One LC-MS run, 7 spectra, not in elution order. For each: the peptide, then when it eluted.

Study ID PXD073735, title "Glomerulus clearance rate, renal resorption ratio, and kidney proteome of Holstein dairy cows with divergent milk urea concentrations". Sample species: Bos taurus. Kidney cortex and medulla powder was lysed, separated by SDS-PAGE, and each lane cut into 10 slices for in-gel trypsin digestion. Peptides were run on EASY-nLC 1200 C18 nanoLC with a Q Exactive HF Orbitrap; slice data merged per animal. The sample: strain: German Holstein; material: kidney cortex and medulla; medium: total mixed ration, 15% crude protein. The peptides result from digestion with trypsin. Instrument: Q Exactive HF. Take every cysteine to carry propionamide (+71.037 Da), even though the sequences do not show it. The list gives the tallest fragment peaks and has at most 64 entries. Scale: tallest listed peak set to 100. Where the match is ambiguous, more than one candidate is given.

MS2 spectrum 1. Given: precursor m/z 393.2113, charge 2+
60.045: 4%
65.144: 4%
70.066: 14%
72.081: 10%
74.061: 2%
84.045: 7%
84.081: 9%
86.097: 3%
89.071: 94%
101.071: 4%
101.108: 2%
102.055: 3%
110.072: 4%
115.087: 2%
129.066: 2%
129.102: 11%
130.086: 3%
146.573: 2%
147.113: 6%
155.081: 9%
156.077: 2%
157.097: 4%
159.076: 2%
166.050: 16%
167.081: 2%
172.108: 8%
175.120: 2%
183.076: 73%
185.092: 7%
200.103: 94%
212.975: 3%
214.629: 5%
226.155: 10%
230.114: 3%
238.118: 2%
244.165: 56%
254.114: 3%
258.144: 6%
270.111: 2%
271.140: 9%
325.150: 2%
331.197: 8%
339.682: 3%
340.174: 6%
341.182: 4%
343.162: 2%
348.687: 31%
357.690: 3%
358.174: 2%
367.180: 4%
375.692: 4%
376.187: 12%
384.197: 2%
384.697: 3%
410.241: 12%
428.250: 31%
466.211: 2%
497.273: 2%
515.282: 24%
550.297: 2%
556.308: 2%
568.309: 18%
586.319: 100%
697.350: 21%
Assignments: y6 at 586.319; b2 at 200.103; b2-NH3 at 183.076; y2 at 244.165; y4 at 428.250; y7-H2O 2+ at 348.687; y5 at 515.282; y7-NH3 at 697.350; y6-H2O at 568.309; P immonium at 70.066; y4-H2O at 410.241; y1-H2O at 129.102; y2-H2O at 226.155; K-NH3 immonium at 84.081; b3 at 271.140; a2 at 172.108; y3 at 331.197; int. SP at 185.092; Q-NH3 immonium at 84.045; y1 at 147.113; y5 2+ at 258.144; y4 2+ at 214.629; S immonium at 60.045; Q immonium at 101.071; int. SP-CO at 157.097; y1-NH3 at 130.086; p-NH3 2+ at 384.697; y7 2+ at 357.690; b3-NH3 at 254.114; int. ASPS at 343.162; y5-H2O at 497.273; K immonium at 101.108; int. SP-H2O at 167.081; int. AS at 159.076; b4 at 358.174
Peptide matches:
#1 AQASPSPK, near certain
Retention time: 8.1 min

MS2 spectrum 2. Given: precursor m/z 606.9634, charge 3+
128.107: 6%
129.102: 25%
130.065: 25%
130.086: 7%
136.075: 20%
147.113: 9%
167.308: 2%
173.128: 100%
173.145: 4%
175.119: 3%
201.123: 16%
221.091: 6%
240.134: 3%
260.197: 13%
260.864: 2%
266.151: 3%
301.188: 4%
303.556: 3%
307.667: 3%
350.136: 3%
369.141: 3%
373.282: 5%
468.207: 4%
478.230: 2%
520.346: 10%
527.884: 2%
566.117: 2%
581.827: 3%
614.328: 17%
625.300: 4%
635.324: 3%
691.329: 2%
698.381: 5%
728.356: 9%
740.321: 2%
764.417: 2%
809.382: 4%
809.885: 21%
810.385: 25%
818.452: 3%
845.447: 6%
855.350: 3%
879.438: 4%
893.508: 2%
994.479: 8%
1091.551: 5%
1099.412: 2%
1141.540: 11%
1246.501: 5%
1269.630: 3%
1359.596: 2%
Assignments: a2 at 173.128; y13 2+ isotope at 810.385; y1-H2O at 129.102; y13 2+ at 809.885; Y immonium at 136.075; b2 at 201.123; y2 at 260.197; y9 at 1141.540; y4 at 520.346; y12 2+ at 728.356; y1 at 147.113; y8 at 994.479; y1-NH3 at 130.086; int. YG at 221.091; y3 at 373.282; y7 at 879.438; y10 2+ at 635.324; int. YGE at 350.136; y10 at 1269.630; int. YGEK at 478.230; y11-NH3 2+ at 691.329; y6 at 764.417
Peptide matches:
#1 SIYGEKFDDEN(deam)FILK, near certain
Retention time: 66.8 min

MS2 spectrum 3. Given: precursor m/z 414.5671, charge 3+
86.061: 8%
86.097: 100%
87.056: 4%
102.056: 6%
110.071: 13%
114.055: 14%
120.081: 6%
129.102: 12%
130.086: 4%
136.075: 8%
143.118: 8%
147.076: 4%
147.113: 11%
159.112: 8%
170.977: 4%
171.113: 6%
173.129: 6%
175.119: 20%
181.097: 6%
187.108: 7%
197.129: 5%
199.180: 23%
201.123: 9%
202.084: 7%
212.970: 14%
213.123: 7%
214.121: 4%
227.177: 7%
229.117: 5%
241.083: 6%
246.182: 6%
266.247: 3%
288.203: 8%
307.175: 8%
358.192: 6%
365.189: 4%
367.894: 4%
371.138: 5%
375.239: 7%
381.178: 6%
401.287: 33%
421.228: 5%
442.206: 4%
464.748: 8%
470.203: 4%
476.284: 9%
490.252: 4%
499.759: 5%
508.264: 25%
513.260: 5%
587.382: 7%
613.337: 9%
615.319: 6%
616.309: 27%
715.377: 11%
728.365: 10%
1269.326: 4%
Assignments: L/I immonium at 86.097; y9 2+ at 508.264; a2 at 199.180; y1 at 175.119; H immonium at 110.071; y6 at 728.365; y4 at 476.284; int. LS at 201.123; y5 at 613.337; y5 2+ at 307.175; y2 at 288.203; y8 2+ at 464.748; b2 at 227.177; y3 at 375.239; int. LS-CO at 173.129; y7 2+ at 421.228; int. LD at 229.117
Peptide matches:
#1 LLSSLDHTSIR, near certain
Retention time: 50.9 min

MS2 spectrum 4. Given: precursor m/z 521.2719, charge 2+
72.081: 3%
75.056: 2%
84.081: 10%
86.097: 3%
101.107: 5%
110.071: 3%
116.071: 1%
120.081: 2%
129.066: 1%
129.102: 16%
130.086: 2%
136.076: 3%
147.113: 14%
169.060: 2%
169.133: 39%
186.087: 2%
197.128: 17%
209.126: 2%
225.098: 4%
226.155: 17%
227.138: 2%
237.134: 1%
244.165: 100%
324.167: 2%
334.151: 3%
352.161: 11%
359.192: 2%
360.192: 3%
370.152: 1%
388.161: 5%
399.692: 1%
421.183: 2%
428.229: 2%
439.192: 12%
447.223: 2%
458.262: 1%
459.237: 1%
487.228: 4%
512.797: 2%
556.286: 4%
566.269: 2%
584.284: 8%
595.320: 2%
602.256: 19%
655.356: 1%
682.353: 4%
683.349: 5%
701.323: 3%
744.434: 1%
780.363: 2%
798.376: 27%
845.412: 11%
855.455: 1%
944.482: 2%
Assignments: y2 at 244.165; a2 at 169.133; b7 at 798.376; b2 at 197.128; y2-H2O at 226.155; y1-H2O at 129.102; y1 at 147.113; int. SHVD at 439.192; int. HVD at 352.161; y7 at 845.412; K-NH3 immonium at 84.081; b5 at 584.284; b6 at 683.349; int. YSH at 388.161; K immonium at 101.107; int. VYSH at 487.228; int. SH at 225.098; y6 at 682.353; a5 at 556.286; Y immonium at 136.076; H immonium at 110.071; b3 at 360.192; V immonium at 72.081; b4 at 447.223; y1-NH3 at 130.086; y8 at 944.482; b5-H2O at 566.269; y2-NH3 at 227.138; b7-H2O at 780.363; y3 at 359.192; y5 at 595.320; int. SHV at 324.167; y4 at 458.262; b7 2+ at 399.692; a6 at 655.356; int. HV at 237.134; int. YSH-H2O at 370.152
Peptide matches:
#1 PVYSHVDPK, near certain
Retention time: 35.9 min

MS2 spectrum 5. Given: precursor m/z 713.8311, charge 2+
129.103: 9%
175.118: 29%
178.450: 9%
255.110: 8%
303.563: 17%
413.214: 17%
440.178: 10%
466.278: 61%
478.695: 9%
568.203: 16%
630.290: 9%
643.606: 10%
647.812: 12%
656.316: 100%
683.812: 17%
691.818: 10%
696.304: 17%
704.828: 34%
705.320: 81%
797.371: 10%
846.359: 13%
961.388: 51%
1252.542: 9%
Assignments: y10 2+ at 656.316; p-NH3 2+ at 705.320; y3 at 466.278; b8 at 961.388; p-H2O 2+ at 704.828; y1 at 175.118; b7 at 846.359; y10-NH3 2+ at 647.812; y6 at 797.371; b5 at 630.290; b10 at 1252.542; b2-NH3 at 255.110
Peptide matches:
#1 N(deam)RQTESEDKYR, near certain
Retention time: 9.5 min

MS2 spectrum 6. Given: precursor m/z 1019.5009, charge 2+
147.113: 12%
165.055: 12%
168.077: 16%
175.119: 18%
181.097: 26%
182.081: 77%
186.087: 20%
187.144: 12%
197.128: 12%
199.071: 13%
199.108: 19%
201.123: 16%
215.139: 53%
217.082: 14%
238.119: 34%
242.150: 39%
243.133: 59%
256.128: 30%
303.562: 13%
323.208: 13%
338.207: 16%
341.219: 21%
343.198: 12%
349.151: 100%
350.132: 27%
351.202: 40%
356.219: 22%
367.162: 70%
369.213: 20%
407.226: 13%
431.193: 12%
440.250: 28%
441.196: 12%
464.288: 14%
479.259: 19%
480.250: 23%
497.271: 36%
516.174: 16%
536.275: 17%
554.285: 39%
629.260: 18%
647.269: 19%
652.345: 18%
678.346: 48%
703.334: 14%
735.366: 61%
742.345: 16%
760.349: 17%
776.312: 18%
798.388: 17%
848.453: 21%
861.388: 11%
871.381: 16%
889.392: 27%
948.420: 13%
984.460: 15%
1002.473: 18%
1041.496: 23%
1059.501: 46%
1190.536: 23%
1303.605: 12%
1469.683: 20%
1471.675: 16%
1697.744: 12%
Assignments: y3-H2O at 349.151; y1 at 182.081; y3 at 367.162; y7 at 735.366; b2 at 243.133; a2 at 215.139; y6 at 678.346; b10 at 1059.501; int. IQ at 242.150; b5-H2O at 554.285; int. PTIQG at 497.271; int. GPT-H2O at 238.119; int. GPT at 256.128; int. PTIQ at 440.250; y3-NH3 at 350.132; b8 at 889.392; int. PT-H2O at 181.097; b11 at 1190.536; b10-H2O at 1041.496; y4 at 480.250; b3 at 356.219; y8 at 848.453; int. QG at 186.087; int. LGPT at 369.213; int. PT at 199.108; b9 at 1002.473; b7 at 760.349; int. IS at 201.123; b3-H2O at 338.207; b8-H2O at 871.381; b7-H2O at 742.345; b9-H2O at 984.460; int. SE at 217.082; b6 at 703.334; int. SE-H2O at 199.071; int. MGEL at 431.193; b12 at 1303.605; int. TIQ at 343.198
Peptide matches:
#1 EIISEMGELGMLGPTIQGY, near certain
Retention time: 84.0 min

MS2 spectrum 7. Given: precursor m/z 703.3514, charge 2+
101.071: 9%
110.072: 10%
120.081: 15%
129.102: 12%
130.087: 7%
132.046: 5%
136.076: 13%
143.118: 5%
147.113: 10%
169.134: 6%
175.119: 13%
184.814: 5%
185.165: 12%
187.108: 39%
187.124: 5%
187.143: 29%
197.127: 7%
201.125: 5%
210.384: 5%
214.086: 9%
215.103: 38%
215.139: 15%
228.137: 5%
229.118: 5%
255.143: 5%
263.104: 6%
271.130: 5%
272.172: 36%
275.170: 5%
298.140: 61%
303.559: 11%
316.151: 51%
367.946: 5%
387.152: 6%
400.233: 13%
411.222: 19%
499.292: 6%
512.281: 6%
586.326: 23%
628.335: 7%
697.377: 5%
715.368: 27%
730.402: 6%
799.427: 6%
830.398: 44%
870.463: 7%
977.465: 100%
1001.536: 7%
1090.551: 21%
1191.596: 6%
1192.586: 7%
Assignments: y8 at 977.465; b3-H2O at 298.140; b3 at 316.151; y7 at 830.398; a2 at 187.108; b2 at 215.103; y2 at 272.172; int. TI-CO at 187.143; y6 at 715.368; y5 at 586.326; y9 at 1090.551; b4-H2O at 411.222; F immonium at 120.081; int. TI at 215.139; y1 at 175.119; y3 at 400.233; Q immonium at 101.071; int. TI-H2O at 197.127; y10 at 1191.596; int. FD at 263.104; y4 at 499.292; y2-NH3 at 255.143
Peptide matches:
#1 DVTIFDQ(deam)SVQPR, near certain
Retention time: 63.5 min